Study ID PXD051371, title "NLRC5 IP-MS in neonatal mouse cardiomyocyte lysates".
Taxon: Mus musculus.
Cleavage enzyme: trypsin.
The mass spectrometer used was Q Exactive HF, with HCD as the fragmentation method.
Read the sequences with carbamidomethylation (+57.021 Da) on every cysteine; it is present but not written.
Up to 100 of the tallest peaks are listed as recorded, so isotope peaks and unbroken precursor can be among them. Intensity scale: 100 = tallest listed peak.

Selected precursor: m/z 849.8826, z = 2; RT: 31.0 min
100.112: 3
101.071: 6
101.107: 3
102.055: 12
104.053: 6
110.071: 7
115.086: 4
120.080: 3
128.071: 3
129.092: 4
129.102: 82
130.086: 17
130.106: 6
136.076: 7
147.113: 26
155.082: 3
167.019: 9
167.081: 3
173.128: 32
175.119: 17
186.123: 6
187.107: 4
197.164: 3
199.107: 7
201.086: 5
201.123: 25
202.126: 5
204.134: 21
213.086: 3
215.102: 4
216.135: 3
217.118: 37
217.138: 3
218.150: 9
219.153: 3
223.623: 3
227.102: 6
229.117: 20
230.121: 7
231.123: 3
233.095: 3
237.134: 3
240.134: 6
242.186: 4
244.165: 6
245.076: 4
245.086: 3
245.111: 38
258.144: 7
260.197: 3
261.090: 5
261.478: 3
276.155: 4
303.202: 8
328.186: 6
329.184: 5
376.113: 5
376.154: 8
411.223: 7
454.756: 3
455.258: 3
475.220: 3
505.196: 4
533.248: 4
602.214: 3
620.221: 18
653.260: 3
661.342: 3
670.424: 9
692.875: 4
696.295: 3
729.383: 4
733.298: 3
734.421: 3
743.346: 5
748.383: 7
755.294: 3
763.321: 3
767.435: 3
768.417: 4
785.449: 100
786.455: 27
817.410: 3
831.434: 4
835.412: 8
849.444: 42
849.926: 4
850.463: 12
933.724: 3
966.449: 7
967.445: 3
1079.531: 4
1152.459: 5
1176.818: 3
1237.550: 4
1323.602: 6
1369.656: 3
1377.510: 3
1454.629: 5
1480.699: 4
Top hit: TE(me)MEDLMSSKDDVGK
Estimated probability: 90%
Modifications: methylation on E2
Theoretical neutral mass: 1697.7488 Da
Precursor error: +1.1 ppm
Backbone bonds with an ion: 12 of 14
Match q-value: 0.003
Order not fixed by the main ion series: T1-E2
Marked peaks: 101.11: imm. K, 102.06: imm. E, 104.05: imm. M, 129.10: y1-18, 130.09: y1-17, 130.11: y1-18 iso1, 147.11: y1, 186.12: y2-18, 187.11: y2-17, 204.13: y2, 217.12: a2, 227.10: b2-18, 245.11: b2, 303.20: y3, 376.11: int(MED), 376.15: b3, 475.22: y9-17^2+, 505.20: b4, 533.25: y5, 602.21: b5-18, 620.22: b5, 661.34: y6, 733.30: b6, 748.38: y7, 817.41: y8-18, 835.41: y8, 966.45: y9, 967.45: y9 iso1, 1079.53: y10, 1323.60: y12, 1454.63: y13